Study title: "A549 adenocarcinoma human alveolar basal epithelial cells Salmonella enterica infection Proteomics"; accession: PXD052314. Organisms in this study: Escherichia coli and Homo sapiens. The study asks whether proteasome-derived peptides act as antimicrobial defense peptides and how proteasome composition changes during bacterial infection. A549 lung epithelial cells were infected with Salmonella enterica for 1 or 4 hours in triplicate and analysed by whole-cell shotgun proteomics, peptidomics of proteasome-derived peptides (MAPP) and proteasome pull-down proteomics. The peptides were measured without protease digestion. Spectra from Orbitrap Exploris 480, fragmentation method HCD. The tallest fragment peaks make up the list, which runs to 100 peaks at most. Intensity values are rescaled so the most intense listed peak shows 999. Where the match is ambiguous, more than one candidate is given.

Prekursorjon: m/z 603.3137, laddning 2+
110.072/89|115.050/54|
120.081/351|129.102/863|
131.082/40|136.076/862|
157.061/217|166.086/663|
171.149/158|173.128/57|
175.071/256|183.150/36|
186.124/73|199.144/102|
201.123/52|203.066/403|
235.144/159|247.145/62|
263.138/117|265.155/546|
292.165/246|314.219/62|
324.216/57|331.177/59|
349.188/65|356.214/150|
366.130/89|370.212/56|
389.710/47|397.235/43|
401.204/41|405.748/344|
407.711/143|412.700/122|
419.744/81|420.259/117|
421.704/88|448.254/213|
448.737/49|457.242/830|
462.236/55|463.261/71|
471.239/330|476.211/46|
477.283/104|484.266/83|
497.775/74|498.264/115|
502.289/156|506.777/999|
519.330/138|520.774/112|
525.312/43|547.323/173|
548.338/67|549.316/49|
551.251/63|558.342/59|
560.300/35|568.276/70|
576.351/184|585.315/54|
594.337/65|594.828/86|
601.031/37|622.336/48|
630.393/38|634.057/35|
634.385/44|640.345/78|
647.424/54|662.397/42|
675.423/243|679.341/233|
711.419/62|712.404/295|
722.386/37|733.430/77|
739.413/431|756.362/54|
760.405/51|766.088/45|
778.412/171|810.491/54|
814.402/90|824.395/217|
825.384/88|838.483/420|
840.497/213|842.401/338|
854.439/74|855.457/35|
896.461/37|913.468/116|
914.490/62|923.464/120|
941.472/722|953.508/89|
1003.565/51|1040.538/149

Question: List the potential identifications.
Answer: {"SDYKGKYVVF": "99%"}

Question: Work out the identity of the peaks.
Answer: 166.086 is y1+, 265.155 is y2+, 712.404 is y6+, 840.497 is y7+, 1003.565 is y8+, 502.289 is y8++, 203.066 is b2+, 366.130 is b3+, 551.251 is b5+, 679.341 is b6+, 842.401 is b7+, 421.704 is b7++, 941.472 is b8+, 471.239 is b8++, 1040.538 is b9+, 520.774 is b9++, 247.145 is y2-H2O+, 476.211 is b4-H2O+, 824.395 is b7-H2O+, 825.384 is b7-NH3+, 412.700 is b7-H2O++, 923.464 is b8-H2O+, 462.236 is b8-H2O++, 175.071 is a2+, 171.149 is int. VV-CO, 186.124 is int. KG, 199.144 is int. VV, 235.144 is int. YV-CO, 263.138 is int. YV, 292.165 is int. YK, 314.219 is int. KGK, 349.188 is int. YKG, 448.254 is int. GKYV, 477.283 is int. YKGK, 120.081 is imm. F, 136.076 is imm. Y

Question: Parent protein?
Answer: Peroxiredoxin-1 (PRDX1, Q06830, Homo sapiens), residues 32 to 41.

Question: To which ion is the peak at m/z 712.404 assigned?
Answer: m/z 712.404 is labelled y6+, which refers to the last 6 residues (GKYVVF), charge 1+.

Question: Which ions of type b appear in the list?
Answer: b2, b3, b5, b6, b7, b8 and b9.